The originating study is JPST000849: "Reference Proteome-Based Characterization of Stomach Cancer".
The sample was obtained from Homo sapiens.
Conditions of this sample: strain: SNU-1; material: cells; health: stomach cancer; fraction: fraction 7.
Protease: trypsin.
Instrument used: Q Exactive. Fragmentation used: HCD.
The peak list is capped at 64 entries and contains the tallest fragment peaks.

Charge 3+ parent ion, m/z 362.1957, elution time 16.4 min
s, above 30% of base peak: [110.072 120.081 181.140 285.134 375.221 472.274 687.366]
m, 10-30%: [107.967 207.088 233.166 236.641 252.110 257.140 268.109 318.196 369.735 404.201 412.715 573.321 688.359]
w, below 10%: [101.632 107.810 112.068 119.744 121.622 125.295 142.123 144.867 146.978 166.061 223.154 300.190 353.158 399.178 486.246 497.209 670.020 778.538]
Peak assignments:
110.072	immonium H
472.274	y4
120.081	immonium F
285.134	int. FH
687.366	y6
181.140	y1
375.221	y3
412.715	y7^2
233.166	a2
236.641	y4^2
252.110	int. HN
573.321	y5
257.140	int. FH-28
318.196	y2
404.201	y7-17^2
486.246	y8^2
399.178	int. FHN
353.158	int. HNT
300.190	y2-18
Likeliest peptide: LFHNTPGHR(+6)
Confidence: 99%
PTMs: a heavy SILAC label on R9
Formula: C42[13C]6H71N17O12
Explained intensity: 75%
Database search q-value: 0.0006
Species: Homo sapiens